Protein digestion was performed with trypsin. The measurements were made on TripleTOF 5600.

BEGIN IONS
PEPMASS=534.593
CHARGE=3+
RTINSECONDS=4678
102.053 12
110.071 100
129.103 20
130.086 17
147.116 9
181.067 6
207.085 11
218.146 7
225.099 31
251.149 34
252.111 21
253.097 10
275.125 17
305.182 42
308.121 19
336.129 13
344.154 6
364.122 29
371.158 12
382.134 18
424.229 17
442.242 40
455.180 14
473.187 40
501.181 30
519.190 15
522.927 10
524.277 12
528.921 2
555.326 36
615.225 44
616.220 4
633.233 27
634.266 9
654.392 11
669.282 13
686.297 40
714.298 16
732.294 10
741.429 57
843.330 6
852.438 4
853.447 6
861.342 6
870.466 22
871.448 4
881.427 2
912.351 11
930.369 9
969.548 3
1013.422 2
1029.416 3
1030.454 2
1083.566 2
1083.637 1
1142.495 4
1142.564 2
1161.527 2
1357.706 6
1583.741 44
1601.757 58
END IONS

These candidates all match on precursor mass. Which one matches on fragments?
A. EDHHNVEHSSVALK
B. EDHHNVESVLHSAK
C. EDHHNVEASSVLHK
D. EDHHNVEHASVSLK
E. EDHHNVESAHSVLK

Option B: EDHHNVESVLHSAK. Matching b and y ions: 11 for A, 16 for B, 11 for C, 11 for D and 12 for E.

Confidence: 0.99
Peak labels: a1 102.053; imm H 110.071; y1-H2O 129.103; y1-NH3 130.086; y1 147.116; HS-H2O internal 207.085; y2 218.146; HS internal 225.099; LH internal 251.149; HH internal 275.125; y3 305.182; b5-H2O++ 308.121; b3-H2O 364.122; b3 382.134; y4-H2O 424.229; y4 442.242; b4-H2O 501.181; b4 519.190; prec-NH3+++ 528.921; y5 555.326; b5-H2O 615.225; b5-NH3 616.220; b5 633.233; y6 654.392; b6-H2O 714.298; b6 732.294; y7 741.429; b7-H2O 843.330; y8-NH3 853.447; b7 861.342; y8 870.466; b8-H2O 930.369; y9 969.548; y10 1083.566; y12 1357.706; prec 1601.757